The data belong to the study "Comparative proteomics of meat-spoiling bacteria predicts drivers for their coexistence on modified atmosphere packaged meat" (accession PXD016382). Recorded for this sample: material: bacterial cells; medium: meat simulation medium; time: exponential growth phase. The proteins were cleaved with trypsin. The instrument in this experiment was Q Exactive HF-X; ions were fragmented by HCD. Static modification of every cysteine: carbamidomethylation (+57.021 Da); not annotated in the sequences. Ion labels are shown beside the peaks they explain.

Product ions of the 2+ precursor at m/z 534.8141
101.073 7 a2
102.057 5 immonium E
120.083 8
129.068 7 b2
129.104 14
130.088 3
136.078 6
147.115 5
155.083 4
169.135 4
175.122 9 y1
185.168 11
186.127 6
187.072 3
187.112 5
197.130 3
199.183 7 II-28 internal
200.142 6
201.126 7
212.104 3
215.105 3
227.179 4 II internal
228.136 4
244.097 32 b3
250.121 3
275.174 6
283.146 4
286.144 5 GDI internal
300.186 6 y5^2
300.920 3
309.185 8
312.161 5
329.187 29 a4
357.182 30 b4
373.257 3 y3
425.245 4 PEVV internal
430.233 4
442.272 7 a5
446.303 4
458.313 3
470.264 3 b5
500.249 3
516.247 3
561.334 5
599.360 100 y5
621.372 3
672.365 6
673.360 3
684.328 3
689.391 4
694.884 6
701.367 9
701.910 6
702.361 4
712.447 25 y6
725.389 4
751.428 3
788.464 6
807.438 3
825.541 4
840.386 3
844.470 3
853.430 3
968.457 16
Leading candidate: AGDIIPEVVR [0.99]
PTMs: none; Molecular formula: C47H81N13O15; Mass error: +15.1 ppm; Intensity explained: 55%; Cleavages seen: 6 of 9; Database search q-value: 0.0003; Source protein: DNA ligase (ligA, A0A1D2LXL3); Location: 372-381; Species: Brochothrix thermosphacta; Precursor neutral mass: 1067.614 Da; Stretches of unproven order: A1-G2, P6-E7